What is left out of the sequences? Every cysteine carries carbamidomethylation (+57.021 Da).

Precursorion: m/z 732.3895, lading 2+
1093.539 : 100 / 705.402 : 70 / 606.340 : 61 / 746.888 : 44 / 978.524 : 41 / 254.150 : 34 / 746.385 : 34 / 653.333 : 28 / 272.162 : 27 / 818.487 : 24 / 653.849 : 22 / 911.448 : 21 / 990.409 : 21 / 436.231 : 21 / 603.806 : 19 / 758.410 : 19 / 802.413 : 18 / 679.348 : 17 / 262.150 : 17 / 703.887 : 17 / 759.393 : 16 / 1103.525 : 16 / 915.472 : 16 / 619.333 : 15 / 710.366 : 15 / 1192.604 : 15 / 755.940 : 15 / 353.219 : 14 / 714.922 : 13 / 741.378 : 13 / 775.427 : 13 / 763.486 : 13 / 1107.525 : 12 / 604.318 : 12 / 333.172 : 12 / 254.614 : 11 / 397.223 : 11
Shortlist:
1. GLTVDCIVGIFNR - 0.99
Mods: only the fixed ones
Elemental formula: C64H106N18O19S
Matched intensity: 49%
Precursor neutral mass: 1462.764 Da
Stretches of unproven order: L2-T3, F11-R13
Ion assignments: 254.15: b3-H2O, 272.16: b3, 353.22: b4-H2O, 436.23: y3, 606.34: y5, 703.89: y12^2+, 705.40: y6, 818.49: y7, 915.47: b9, 978.52: y8, 1093.54: y9, 1192.60: y10

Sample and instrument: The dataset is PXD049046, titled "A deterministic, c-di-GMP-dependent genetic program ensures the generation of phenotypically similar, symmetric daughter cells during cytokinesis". The sample was obtained from Myxococcus xanthus. Conditions of this sample: material: cells; treatment: biotin 100 µM and cephalexin 35 µg/ml; time: 4 h; medium: 1% CTT liquid medium; extract: streptavidin enrichment of biotinylated proteins, on-bead tryptic digest. Proteolytic enzyme: trypsin. The peptide ions were fragmented by HCD; the mass spectrometer was Orbitrap Exploris 480.